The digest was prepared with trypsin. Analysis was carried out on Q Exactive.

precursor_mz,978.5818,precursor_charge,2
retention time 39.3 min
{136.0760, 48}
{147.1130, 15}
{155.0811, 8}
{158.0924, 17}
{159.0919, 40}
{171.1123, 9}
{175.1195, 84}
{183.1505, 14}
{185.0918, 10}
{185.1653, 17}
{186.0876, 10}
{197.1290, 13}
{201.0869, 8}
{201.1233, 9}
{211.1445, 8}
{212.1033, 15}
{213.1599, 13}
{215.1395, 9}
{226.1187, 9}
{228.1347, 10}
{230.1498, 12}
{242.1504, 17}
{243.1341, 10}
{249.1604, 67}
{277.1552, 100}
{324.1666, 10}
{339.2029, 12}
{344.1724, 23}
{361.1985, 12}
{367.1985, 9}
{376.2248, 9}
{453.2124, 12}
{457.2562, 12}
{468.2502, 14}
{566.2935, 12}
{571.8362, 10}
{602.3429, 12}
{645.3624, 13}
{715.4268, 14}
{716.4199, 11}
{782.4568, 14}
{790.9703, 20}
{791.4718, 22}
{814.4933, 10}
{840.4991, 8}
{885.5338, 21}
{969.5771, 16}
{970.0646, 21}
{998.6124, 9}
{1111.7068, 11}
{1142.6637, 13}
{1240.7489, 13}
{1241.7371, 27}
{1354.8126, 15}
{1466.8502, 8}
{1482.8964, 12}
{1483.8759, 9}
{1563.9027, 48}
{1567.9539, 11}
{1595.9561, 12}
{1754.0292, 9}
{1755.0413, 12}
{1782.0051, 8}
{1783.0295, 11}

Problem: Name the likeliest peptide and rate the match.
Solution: YLVPSRELLAVLQLWR [99%]

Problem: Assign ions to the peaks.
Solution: 175.1195: y1, 361.1985: y2, 602.3429: y4, 715.4268: y5, 814.4933: y6, 885.5338: y7, 998.6124: y8, 1111.7068: y9, 1240.7489: y10, 1483.8759: y12, 790.9703: y13(2+), 840.4991: y14(2+), 277.1552: b2, 376.2248: b3, 716.4199: b6, 1142.6637: b10, 571.8362: b10(2+), 1241.7371: b11, 1354.8126: b12, 1482.8964: b13, 1595.9561: b14, 158.0924: y1-NH3, 344.1724: y2-NH3, 457.2562: y3-NH3, 1466.8502: y12-NH3, 1563.9027: y13-NH3, 782.4568: y13-NH3(2+), 249.1604: a2, 1567.9539: a14, 969.5771: prec-H2O(2+), 970.0646: prec-NH3(2+), 171.1123: int. AV, 185.0918: int. PS, 185.1653: int. LV-CO, 197.1290: int. VP, 213.1599: int. LV, 215.1395: int. EL-CO, 242.1504: int. LQ, 243.1341: int. EL, 136.0760: Y immonium, 159.0919: W immonium, 791.4718: y13(2+) 13C

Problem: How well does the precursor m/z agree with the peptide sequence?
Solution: m/z calculated: 978.5751. Resulting error: +6.8 ppm.

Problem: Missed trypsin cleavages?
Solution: Total missed: 1 (after R6).